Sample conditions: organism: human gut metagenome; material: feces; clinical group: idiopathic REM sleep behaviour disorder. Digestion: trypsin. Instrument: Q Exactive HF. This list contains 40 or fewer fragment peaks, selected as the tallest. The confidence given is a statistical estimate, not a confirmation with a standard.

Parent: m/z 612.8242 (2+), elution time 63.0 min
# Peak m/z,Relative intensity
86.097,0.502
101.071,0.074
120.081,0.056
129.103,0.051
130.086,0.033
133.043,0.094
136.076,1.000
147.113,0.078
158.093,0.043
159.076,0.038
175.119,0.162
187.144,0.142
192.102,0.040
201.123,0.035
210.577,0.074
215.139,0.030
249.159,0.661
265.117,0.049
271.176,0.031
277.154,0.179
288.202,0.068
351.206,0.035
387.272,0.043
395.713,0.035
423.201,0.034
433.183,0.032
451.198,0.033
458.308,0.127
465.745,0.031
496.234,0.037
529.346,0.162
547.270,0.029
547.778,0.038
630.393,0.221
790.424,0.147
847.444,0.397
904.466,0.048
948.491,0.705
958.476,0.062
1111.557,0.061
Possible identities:
  LYTNCTAAVLR | near certain
Mods: none
Elemental formula: C53H89N15O16S
Calculated monoisotopic mass: 1223.6332 Da
Mass error: +0.5 ppm
Share of listed intensity explained: 78%
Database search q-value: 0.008
Order not shown by the fragments: N4-C5
Annotation:
Imm-Y: 136.076
y9: 948.491
a2: 249.159
Imm-L/I: 86.097
y8: 847.444
y6: 630.393
b2: 277.154
y5: 529.346
y1: 175.119
y4: 458.308
y2: 288.202
y10: 1111.557
int. YT: 265.117
y3: 387.272
y1-NH3: 158.093
y2-NH3: 271.176
y9-H2O^2: 465.745